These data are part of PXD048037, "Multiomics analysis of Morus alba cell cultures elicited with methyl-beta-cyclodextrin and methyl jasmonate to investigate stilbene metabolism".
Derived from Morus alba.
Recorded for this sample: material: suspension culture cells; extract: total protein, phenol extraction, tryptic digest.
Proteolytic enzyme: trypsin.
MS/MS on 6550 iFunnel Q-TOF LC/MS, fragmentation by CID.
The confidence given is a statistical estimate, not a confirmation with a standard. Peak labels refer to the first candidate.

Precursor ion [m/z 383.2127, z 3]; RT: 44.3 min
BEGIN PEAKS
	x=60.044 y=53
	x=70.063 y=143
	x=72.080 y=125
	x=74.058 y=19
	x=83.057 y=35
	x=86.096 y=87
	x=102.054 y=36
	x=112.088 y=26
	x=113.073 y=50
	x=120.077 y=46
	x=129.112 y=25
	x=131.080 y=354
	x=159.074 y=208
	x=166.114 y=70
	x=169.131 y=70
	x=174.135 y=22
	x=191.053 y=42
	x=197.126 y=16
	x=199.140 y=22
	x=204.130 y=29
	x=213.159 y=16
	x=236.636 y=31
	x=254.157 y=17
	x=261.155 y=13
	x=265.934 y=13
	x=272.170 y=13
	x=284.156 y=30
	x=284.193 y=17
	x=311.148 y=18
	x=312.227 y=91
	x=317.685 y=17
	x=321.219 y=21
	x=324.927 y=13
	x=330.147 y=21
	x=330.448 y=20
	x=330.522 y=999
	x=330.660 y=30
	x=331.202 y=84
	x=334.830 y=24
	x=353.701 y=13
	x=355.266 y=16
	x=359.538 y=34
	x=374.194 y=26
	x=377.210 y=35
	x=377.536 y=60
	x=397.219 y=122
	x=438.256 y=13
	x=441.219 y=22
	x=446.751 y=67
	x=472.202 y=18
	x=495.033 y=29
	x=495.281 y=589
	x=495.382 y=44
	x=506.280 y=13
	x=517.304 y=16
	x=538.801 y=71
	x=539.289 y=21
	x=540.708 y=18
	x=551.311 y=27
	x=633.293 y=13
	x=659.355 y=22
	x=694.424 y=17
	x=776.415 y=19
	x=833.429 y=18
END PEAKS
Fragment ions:
- Imm-S, 60.04
- Imm-P, 70.06
- Imm-V, 72.08
- Imm-L/I, 86.10
- Imm-R-17, 112.09
- Imm-R, 129.11
- a_2, 131.08
- b_2, 159.07
- y_2^2, 166.11
- y_8^3, 330.52
- y_5^2, 353.70
- prec-18^3, 377.21
- prec-17^3, 377.54
- y_6^2, 397.22
- y_7^2, 446.75
- y_8^2, 495.28
- y_9^2, 538.80
- y_6-17, 776.42
Proposed sequence: ASPVSFLDRR, probability 0.99
Modified residues: none
Elemental formula: C50H82N16O15
Calculated mass: 1146.6146 Da
Precursor error: +1.5 ppm
Intensity explained: 71%
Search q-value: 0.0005
From protein: diaminopimelate epimerase (L484_008907, W9REY5)
Residues whose order the peaks leave open: F6-D8